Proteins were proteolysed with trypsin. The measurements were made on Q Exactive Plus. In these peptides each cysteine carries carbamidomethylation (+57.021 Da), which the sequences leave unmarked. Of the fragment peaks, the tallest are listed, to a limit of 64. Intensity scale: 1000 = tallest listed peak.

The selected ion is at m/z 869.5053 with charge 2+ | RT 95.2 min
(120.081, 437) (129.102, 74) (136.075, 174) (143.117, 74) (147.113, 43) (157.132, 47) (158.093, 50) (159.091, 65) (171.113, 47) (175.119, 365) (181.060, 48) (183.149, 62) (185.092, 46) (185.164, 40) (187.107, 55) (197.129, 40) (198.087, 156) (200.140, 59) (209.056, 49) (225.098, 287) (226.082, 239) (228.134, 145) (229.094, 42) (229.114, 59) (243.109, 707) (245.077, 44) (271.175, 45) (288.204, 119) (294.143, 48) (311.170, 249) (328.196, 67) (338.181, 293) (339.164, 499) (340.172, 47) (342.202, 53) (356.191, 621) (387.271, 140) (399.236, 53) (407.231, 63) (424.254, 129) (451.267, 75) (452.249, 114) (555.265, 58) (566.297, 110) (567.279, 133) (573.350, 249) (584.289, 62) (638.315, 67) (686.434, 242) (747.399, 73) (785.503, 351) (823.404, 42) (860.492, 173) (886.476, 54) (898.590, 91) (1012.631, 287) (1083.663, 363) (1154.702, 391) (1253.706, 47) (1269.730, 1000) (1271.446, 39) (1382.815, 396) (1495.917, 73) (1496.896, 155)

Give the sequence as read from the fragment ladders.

The precursor ion at m/z 869.5053 carries charge 2+, so its neutral mass is 1736.996 Da.

y ions: C-terminus first, starting mass water plus a proton (19.018):
y1 175.119: +156.101 = R
y2 288.204: +113.085 = L/I
y3 387.271: +99.067 = V
y4 573.350: +186.079 = W
y5 686.434: +113.084 = L/I
y6 785.503: +99.069 = V
y7 898.590: +113.087 = L/I
y8 1012.631: +114.041 = N
y9 1083.663: +71.032 = A
y10 1154.702: +71.039 = A
y11 1269.730: +115.028 = D
y12 1382.815: +113.085 = L/I
How far from the last y ion to MH+? 355.19 = a gap of unknown composition

Reading from the N-terminal end, the b series starts at a proton (1.007):
b2 243.109: +242.102 = tentatively N + Q, order unknown
b3 356.191: +113.082 = L/I

So far the sequence reads (242.102 Da)LLDAANLVLWVLR, with masses in place of the unread parts. I and L are not distinguished.

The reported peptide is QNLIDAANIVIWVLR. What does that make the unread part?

Gap 242.102 -> QN (242.102)
Total: 1736.994 Da calculated, 1736.996 Da from the precursor.

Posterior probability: 99%
Peak labels: 158.093 y1-NH3 | 159.091 immonium W | 175.119 y1 | 200.140 internal-NL-CO | 225.098 b2-H2O | 226.082 b2-NH3 | 228.134 internal-NL | 243.109 b2 | 271.175 y2-NH3 | 288.204 y2 | 328.196 a3 | 338.181 b3-H2O | 339.164 b3-NH3 | 342.202 internal-LID | 356.191 b3 | 387.271 y3 | 399.236 internal-VIW | 451.267 b4-H2O | 452.249 b4-NH3 | 566.297 b5-H2O | 567.279 b5-NH3 | 573.350 y4 | 638.315 b6-NH3 | 686.434 y5 | 785.503 y6 | 860.492 parent-H2O²⁺ | 898.590 y7 | 1012.631 y8 | 1083.663 y9 | 1154.702 y10 | 1269.730 y11 | 1382.815 y12